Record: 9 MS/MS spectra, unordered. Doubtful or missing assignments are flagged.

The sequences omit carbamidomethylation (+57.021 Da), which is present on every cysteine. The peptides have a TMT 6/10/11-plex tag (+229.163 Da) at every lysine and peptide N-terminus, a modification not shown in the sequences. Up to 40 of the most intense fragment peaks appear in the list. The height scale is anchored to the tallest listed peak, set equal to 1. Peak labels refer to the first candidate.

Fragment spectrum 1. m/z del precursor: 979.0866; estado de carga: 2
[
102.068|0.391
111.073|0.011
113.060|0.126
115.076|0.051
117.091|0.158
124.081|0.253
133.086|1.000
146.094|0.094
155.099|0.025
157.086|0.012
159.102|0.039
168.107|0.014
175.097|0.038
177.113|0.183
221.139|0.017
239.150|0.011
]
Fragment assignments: no ion series assigned
Sequences that fit: no peptide assigned

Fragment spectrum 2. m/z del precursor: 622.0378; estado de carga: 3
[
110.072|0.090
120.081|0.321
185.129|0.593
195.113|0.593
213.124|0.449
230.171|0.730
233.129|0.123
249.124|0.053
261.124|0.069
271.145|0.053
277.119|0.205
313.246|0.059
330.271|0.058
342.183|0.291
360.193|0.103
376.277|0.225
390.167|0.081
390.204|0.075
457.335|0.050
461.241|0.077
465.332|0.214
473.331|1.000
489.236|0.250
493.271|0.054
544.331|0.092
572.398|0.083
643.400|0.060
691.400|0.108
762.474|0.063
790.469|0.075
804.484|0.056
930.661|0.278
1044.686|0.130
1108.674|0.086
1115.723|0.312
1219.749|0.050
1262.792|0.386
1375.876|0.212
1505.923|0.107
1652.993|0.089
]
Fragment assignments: no ion series assigned
Sequences that fit: not identified

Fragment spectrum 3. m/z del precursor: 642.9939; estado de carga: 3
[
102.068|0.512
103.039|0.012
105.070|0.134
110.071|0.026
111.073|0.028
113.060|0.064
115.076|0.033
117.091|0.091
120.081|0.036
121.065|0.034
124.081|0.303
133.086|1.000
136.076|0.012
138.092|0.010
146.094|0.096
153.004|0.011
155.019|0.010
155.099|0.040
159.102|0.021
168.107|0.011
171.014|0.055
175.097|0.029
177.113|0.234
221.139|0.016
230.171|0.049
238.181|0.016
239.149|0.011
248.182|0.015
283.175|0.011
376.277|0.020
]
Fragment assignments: no ion series assigned
Sequences that fit: no peptide assigned

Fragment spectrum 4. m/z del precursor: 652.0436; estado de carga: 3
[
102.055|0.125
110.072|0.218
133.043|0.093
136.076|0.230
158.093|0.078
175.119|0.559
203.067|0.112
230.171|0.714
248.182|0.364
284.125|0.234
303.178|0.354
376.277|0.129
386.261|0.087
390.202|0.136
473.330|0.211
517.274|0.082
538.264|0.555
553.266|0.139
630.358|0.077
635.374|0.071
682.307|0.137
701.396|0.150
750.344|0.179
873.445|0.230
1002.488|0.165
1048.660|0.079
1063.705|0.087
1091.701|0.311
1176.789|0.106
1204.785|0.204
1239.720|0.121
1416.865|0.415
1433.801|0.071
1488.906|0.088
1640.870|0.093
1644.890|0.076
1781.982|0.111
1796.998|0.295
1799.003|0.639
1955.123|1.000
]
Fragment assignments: no ion series assigned
Sequences that fit: unknown

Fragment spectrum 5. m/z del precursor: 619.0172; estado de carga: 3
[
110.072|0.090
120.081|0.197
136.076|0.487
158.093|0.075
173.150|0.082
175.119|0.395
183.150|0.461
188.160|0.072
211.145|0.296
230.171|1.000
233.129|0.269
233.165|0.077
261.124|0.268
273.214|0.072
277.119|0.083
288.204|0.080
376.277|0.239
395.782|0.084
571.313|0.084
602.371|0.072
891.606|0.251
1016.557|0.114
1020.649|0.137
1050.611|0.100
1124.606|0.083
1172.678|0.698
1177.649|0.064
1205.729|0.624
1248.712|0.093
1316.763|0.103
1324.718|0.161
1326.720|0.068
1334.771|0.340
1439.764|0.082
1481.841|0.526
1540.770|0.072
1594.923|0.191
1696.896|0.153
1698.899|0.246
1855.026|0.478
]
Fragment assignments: no ion series assigned
Sequences that fit: not identified

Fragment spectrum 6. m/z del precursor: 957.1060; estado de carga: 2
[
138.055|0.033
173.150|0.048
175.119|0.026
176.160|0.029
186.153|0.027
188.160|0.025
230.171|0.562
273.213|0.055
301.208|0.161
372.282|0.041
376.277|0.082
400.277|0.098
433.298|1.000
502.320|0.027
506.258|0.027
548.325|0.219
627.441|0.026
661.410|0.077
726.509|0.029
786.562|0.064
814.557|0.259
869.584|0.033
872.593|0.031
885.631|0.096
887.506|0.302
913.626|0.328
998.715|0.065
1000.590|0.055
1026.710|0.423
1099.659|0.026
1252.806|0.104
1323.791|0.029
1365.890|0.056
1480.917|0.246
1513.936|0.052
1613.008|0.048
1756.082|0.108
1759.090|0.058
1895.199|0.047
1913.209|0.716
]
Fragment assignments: no ion series assigned
Sequences that fit: unassigned

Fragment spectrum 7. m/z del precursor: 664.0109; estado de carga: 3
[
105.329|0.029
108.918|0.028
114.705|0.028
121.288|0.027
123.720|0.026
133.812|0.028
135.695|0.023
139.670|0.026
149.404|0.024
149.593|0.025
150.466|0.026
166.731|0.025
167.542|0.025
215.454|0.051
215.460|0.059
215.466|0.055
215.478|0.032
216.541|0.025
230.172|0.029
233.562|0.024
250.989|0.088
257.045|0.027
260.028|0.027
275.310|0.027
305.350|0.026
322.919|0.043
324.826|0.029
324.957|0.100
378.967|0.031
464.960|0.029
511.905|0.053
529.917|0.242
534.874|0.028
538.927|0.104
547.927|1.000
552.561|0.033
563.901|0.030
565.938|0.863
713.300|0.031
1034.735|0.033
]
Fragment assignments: no ion series assigned
Sequences that fit: none found

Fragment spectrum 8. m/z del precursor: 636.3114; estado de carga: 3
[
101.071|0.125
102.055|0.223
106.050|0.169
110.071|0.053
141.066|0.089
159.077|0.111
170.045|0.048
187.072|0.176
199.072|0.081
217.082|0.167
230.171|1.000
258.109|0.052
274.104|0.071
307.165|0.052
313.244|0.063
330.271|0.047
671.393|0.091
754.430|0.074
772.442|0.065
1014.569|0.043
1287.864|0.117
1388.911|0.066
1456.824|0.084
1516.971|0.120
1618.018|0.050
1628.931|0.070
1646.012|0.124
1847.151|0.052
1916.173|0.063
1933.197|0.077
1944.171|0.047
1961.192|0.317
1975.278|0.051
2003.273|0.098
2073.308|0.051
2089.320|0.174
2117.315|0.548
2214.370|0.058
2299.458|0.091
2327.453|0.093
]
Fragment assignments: no ion series assigned
Sequences that fit: no confident match

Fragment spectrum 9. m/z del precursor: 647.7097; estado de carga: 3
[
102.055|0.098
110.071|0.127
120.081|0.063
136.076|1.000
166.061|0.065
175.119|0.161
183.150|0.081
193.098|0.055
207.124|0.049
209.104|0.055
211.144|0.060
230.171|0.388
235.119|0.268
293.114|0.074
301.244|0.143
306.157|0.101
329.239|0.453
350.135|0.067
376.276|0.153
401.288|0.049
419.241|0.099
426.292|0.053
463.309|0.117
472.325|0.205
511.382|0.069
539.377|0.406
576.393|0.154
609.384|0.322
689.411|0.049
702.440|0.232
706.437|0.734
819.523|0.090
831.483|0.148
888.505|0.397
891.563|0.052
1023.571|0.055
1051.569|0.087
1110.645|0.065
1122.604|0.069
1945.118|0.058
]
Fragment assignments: no ion series assigned
Sequences that fit: unidentified

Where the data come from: Species of origin: Homo sapiens. Digestion of the proteins employed trypsin. The instrument in this experiment was Q Exactive HF-X. Fragment peaks have been charge-reduced to 1+ wherever their charge could be determined.